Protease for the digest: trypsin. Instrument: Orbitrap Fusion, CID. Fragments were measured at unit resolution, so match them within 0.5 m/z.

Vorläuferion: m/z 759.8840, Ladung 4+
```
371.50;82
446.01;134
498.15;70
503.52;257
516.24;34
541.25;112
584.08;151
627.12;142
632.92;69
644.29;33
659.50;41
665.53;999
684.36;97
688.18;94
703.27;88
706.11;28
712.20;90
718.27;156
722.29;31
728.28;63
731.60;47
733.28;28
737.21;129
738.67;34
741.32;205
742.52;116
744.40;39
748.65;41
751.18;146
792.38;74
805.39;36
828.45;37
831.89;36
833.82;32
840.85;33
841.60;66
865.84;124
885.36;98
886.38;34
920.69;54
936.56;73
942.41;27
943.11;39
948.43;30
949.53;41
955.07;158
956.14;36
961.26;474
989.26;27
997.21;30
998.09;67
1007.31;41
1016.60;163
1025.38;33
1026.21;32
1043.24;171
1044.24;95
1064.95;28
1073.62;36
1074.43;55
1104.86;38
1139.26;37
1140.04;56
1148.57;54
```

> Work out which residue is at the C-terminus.
Arginine (R)

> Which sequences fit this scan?
[+229.1629]-GMK[+229.1629]DDK[+229.1629]EEEEDGTGSPQLNNR
P(correct): 0.99

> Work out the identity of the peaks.
y4 (516.24), y6 (741.32), y7 (828.45), y8 (885.36), y10 (1043.24), y16++ (1016.60), b4++ (446.01), b5++ (503.52), b11+++ (665.53), b12+++ (684.36), b13+++ (718.27), b14+++ (737.21), b15++ (1148.57), b20+++ (955.07), b10+++ or y5-NH3 (627.12), y6 iso1 (742.52), y8 iso1 (886.38), y10 iso1 (1044.24)

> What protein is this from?
Beta-arrestin-1 (ARRB1, P49407), residues 398 to 418.